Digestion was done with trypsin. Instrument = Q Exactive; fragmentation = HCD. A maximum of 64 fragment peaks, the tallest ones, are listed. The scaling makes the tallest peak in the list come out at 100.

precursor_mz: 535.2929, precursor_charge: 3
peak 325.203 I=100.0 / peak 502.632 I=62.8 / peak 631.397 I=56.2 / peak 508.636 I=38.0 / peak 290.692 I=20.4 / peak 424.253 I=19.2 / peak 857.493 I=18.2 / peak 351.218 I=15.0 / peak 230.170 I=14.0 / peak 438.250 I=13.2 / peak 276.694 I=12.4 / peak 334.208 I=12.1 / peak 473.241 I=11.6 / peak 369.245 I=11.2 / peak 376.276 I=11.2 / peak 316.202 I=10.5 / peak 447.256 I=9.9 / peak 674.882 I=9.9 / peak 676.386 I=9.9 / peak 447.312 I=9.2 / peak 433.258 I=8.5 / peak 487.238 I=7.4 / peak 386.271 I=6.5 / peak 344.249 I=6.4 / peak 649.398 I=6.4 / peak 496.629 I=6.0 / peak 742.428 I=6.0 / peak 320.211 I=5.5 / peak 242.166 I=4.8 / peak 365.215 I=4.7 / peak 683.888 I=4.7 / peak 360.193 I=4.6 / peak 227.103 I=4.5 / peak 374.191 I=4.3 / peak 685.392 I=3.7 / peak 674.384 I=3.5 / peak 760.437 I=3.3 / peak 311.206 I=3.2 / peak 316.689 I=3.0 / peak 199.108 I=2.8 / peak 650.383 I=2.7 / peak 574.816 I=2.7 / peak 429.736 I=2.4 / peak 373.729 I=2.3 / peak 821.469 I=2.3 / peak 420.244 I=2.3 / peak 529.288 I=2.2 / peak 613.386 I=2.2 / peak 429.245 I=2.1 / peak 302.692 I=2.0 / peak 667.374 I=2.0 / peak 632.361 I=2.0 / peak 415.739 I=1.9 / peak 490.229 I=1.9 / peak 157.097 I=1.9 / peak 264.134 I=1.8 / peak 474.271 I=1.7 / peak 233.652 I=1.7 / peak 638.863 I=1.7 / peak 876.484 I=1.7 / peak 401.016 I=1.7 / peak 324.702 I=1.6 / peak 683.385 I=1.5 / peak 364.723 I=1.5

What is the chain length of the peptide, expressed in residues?
Number of residues: 10.

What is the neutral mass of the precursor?
Computed: 1602.857 Da. Method: (m/z − 1.00728) × 3.

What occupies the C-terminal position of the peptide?
K, that is, lysine.

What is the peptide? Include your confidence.
[+229.1629]-RPPS[+79.9663]PEPSAK[+229.1629] [secure, 99%]

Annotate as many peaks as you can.
376.276 → y1
447.312 → y2
631.397 → y4
316.202 → y4++
760.437 → y5
857.493 → y6
429.245 → y6++
386.271 → b1
242.166 → b2++
290.692 → b3++
374.191 → b4++
487.238 → b6++
613.386 → y4-H2O
742.428 → y5-H2O
420.244 → y6-H2O++
233.652 → b2-NH3++
649.398 → b4-H3PO4
325.203 → b4-H3PO4++
373.729 → b5-H3PO4++
438.250 → b6-H3PO4++
502.632 → precursor-H3PO4+++
529.288 → precursor-H2O+++
199.108 → PE-CO internal
227.103 → PE internal
230.170 → cleaved tag

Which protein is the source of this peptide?
Spectrin beta chain (Sptbn1, A6JQC5), residues 2099 to 2108.